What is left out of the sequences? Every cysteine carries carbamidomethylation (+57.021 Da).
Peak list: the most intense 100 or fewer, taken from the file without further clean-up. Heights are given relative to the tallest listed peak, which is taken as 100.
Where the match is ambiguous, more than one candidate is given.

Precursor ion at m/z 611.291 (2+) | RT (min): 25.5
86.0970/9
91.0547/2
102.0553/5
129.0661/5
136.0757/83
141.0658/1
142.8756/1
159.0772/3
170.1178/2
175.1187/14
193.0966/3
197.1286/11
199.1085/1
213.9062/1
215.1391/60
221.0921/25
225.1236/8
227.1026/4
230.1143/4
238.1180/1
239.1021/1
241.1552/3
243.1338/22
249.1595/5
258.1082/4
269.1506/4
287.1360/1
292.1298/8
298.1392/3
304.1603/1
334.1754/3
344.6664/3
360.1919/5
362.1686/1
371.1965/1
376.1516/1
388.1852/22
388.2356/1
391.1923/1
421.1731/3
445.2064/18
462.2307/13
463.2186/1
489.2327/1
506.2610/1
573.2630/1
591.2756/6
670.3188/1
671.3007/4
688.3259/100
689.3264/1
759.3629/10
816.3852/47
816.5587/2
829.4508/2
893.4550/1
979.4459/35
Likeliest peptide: ELYGAPEASER, high
Modifications: none | Molecular formula: C52H80N14O20 | Bonds covered: 9 of 10 | Protein: CTP synthase (pyrG, A0AAD3X5P0) | Position in protein: 466-476 | Residues whose order the peaks leave open: E1-L2
Fragment matches:
86.0970: immonium L/I
102.0553: a1
129.0661: internal GA
136.0757: immonium Y
141.0658: internal AS-H2O
159.0772: internal AS
175.1187: y1
193.0966: internal YG-CO
199.1085: internal PE-CO
215.1391: a2
221.0921: internal YG
225.1236: b2-H2O
227.1026: internal PE
243.1338: b2
287.1360: y2-NH3
292.1298: internal YGA
298.1392: internal APE
304.1603: y2
334.1754: internal LYG
344.6664: y6++
388.1852: b3-H2O
391.1923: y3
445.2064: b4-H2O
462.2307: y4
463.2186: b4
573.2630: y5-H2O
591.2756: y5
670.3188: y6-H2O
671.3007: y6-NH3
688.3259: y6
689.3264: y6 M+1
759.3629: y7
816.3852: y8
979.4459: y9

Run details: The analysed material came from Microbacterium sp. Experimental condition: strain: HG3. The proteins underwent trypsin digestion. The mass spectrometer used for acquisition was Q Exactive HF.